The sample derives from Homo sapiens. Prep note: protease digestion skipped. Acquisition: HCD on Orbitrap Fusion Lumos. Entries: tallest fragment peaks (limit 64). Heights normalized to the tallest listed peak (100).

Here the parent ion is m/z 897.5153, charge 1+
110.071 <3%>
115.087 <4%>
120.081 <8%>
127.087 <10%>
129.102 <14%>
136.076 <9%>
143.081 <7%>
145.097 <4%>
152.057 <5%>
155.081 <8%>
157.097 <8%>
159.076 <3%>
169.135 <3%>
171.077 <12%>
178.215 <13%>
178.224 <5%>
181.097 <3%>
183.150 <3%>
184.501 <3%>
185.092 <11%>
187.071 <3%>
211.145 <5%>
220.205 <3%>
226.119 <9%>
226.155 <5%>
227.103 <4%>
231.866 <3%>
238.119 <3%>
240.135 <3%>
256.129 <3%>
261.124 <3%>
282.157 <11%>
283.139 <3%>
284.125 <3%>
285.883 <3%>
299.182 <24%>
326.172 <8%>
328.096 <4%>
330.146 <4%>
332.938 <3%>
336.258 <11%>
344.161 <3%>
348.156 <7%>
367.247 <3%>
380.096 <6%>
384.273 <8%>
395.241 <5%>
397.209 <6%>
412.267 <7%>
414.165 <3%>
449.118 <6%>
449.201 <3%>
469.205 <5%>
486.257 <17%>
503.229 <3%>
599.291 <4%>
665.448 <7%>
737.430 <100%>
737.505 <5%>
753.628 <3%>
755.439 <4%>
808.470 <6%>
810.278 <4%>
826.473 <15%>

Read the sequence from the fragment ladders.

Taking the precursor at m/z 897.5153 with its charge of 1+, we get a neutral mass of 896.508 Da.

From a start of water plus a proton (19.018), the y ions read from the C-terminal end:
y(n) 486.257: +467.239 = a gap that this step does not resolve
y(n) 755.439: +269.182 = a gap consistent with L/I + R
y(n) 826.473: +71.034 = A
Beyond the last y ion, up to the whole peptide (MH+): 71.04 = A

b series, read from the N-terminus, starting from a proton (1.007):
b2 143.081: +142.074 = possibly A + A
b3 299.182: +156.101 = R
b4 412.267: +113.085 = L/I
b(n) 737.430: +325.163 = a gap that this step does not resolve
b(n) 808.470: +71.040 = A
Delta mass, final b ion to full peptide (MH+ minus water): 71.03 = A

Combined: AARL[325.163 Da]AA. These steps give only the mass of each gap. Any L could be I.

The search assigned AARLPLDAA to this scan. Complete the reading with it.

Gap 325.163 -> PLD (325.164)
Whole peptide: calculated 896.508 Da, measured 896.508.

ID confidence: firm, 99%
Fragment ions: 115.087 -> a2, 143.081 -> b2, 299.182 -> b3, 326.172 -> int(PLD), 367.247 -> int(RLP), 384.273 -> a4, 395.241 -> b4-NH3, 397.209 -> int(PLDA), 412.267 -> b4, 486.257 -> y5, 737.430 -> b7, 755.439 -> y7, 808.470 -> b8, 826.473 -> y8